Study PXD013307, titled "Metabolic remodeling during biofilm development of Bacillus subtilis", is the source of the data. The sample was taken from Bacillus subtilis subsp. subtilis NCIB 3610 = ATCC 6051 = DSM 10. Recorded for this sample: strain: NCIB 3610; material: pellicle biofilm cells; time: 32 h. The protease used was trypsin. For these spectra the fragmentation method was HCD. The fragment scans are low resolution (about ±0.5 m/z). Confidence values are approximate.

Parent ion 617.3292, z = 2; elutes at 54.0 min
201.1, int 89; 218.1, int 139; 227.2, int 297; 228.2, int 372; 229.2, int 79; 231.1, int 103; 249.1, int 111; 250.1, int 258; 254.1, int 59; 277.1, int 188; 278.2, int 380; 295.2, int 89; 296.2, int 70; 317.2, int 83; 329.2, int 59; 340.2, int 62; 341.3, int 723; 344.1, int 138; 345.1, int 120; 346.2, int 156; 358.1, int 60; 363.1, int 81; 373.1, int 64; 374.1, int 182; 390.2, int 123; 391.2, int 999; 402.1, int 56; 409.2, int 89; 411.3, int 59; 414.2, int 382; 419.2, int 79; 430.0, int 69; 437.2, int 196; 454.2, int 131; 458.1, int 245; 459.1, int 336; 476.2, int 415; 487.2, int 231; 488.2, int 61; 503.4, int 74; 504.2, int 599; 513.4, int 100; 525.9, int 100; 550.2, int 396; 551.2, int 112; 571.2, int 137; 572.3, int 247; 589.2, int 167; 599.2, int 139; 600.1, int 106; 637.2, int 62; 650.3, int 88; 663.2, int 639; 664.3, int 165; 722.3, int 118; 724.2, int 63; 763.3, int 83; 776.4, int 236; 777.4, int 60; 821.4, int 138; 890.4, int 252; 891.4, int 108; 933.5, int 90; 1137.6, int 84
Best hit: DDLNIILFDR 0.99
Elemental formula: C55H88N14O18
Theoretical neutral mass: 1232.6401 Da
Mass error: +3.0 ppm
Share of listed intensity explained: 25%
Backbone bonds with an ion: 6 of 9
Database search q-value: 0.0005
Protein match: NADH dehydrogenase-like protein YutJ (yutJ, O32117)
Fragment annotation: {"437.2": "y3", "550.2": "y4", "663.2": "y5", "776.4": "y6", "890.4": "y7", "231.1": "b2", "344.1": "b3", "458.1": "b4", "571.2": "b5", "419.2": "y3-H2O", "430.0": "a4", "551.2": "y4 iso1", "664.3": "y5 iso1", "777.4": "y6 iso1", "891.4": "y7 iso1"}